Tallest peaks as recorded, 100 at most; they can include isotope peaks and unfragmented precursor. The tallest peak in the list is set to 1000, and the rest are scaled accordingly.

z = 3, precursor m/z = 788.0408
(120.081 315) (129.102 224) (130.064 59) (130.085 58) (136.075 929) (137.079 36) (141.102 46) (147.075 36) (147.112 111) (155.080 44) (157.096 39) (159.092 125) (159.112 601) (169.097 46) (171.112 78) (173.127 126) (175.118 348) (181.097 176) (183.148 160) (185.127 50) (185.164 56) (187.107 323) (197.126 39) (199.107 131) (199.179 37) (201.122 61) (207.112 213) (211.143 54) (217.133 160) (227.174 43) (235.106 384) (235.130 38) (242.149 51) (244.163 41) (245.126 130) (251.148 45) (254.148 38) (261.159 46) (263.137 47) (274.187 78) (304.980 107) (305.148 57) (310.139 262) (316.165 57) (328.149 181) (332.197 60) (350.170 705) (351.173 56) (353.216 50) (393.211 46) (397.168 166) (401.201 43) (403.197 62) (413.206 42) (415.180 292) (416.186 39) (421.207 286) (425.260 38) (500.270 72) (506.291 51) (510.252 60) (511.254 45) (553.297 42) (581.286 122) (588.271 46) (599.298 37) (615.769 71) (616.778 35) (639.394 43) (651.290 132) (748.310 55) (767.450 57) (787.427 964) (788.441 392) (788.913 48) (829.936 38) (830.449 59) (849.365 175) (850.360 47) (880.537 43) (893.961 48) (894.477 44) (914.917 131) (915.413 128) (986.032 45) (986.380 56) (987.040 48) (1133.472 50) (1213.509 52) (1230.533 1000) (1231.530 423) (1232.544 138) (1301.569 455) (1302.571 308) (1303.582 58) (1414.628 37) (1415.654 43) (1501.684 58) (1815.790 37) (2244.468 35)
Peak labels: 175.118 (y1 +R); 588.271 (y4 +YYS); 748.310 (y5 +C(cam)); 1133.472 (y8 +FHT); 1230.533 (y9 +P); 615.769 (y9++); 1301.569 (y10 +A); 651.290 (y10++); 1501.684 (y12 +SI); 914.917 (y15++ +PTE); 187.107 (b2 +SV); 350.170 (b3 +Y); 421.207 (b4 +A); 245.126 (y2-NH3); 1213.509 (y9-NH3); 169.097 (b2-H2O); 403.197 (b4-H2O); 159.112 (a2); 393.211 (a4); 171.112 (int PT-CO); 173.127 (int SI-CO); 181.097 (int PT-H2O); 183.148 (int LP-CO); 185.127 (int AL); 199.107 (int PT); 201.122 (int SI); 207.112 (int YA-CO); 211.143 (int LP); 235.106 (int YA); 263.137 (int VY); 310.139 (int PTE-H2O); 316.165 (int APF); 328.149 (int PTE); 401.201 (int ESIA); 415.180 (int PTES); 599.298 (int PTESIA); 120.081 (imm F); 136.075 (imm Y); 137.079 (imm Y 13C); 351.173 (b3 13C); 416.186 (int PTES 13C); 915.413 (y15++ 13C); 1231.530 (y9 13C); 1232.544 (y9 13C2); 1302.571 (y10 13C); 1303.582 (y10 13C2)
Best candidate: SVYALPTESIAPFHTC(cam)YYSR
Conf.: confident
PTMs: carbamidomethylation on C16
Theoretical neutral mass: 2361.1100 Da
Explained intensity: 67%
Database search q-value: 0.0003
Protein: Cap-specific mRNA (nucleoside-2'-O-)-methyltransferase 1 (Cmtr1, Q9DBC3)
Residues: 778-797
Species: Mus musculus

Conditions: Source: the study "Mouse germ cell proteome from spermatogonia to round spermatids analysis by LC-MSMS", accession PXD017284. The material is from Mus musculus. Sample details: material: male germ cells; fraction: fraction 5. Protein cleavage by trypsin. Fragmentation by HCD; spectra measured on Q Exactive HF.